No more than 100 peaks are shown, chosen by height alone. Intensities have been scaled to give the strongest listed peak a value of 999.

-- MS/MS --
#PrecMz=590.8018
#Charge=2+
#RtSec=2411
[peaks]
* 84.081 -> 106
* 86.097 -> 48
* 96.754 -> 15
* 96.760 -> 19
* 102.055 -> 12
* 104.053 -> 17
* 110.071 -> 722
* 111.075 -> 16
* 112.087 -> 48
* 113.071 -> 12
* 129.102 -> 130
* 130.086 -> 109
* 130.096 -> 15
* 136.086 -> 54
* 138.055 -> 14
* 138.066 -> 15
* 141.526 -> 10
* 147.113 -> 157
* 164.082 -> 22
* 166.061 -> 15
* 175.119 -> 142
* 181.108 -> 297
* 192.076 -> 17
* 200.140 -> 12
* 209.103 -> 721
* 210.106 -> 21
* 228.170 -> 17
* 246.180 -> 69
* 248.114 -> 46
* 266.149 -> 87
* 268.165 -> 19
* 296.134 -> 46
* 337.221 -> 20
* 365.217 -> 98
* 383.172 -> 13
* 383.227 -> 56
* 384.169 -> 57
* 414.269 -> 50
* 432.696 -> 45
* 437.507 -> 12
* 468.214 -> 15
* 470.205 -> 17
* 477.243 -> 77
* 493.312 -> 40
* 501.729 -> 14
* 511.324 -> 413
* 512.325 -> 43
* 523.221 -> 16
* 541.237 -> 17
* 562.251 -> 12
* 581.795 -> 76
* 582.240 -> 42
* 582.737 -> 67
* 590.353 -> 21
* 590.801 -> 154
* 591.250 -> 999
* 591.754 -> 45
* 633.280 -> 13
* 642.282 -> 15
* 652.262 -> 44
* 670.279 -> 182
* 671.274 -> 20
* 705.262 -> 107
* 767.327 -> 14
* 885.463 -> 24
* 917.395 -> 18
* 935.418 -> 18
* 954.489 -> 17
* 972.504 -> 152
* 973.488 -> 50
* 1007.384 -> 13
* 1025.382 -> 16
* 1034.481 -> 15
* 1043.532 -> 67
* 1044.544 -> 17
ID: HASSSAEPPAVK, probability 99%
Modifications: none; Explained intensity: 66%; Backbone bonds with an ion: 11 of 11; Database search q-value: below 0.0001; Precursor neutral mass: 1179.589 Da
Fragment ions:
147.113 y1+
246.180 y2+
414.269 y4+
511.324 y5+
885.463 y9+
972.504 y10+
1043.532 y11+
209.103 b2+
296.134 b3+
383.172 b4+
470.205 b5+
541.237 b6+
670.279 b7+
767.327 b8+
384.169 b8++
432.696 b9++
935.418 b10+
468.214 b10++
1034.481 b11+
129.102 y1-H2O+
130.086 y1-NH3+
228.170 y2-H2O+
954.489 y10-H2O+
523.221 b6-H2O+
652.262 b7-H2O+
917.395 b10-H2O+
181.108 a2+
642.282 a7+
581.795 p-H2O++
590.801 p++
266.149 internal-PPA
268.165 internal-PAV
365.217 internal-PPAV
84.081 immonium K-NH3
102.055 immonium E
110.071 immonium H
111.075 immonium H isotope
210.106 b2+ isotope
512.325 y5+ isotope
1044.544 y11+ isotope

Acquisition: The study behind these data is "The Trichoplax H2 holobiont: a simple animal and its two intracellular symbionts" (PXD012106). The sample under study is from Trichoplax sp. H2. Sample conditions: material: whole animals. Digestion was done with trypsin. The fragmentation method was HCD, and the measurements were made on Q Exactive.